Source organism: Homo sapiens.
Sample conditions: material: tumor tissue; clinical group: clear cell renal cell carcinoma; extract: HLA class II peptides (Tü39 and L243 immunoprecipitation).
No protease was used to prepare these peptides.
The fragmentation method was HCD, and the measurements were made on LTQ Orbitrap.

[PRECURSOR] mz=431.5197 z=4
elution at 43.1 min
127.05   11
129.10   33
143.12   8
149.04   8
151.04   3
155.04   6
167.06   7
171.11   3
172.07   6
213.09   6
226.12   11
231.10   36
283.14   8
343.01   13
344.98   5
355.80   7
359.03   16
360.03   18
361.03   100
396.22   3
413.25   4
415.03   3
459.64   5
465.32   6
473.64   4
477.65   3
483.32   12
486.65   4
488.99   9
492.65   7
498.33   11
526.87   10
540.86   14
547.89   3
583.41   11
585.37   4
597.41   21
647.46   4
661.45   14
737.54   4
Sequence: GNKILRILKSKGLAPD - low, 60%
Measured neutral mass: 1722.050 Da
Marked peaks:
- 231.10: y2
- 498.33: b14^3+
- 283.14: b3-NH3
- 213.09: y2-H2O
- 155.04: b2-NH3
- 172.07: b2
- 413.25: b4
- 396.22: b4-NH3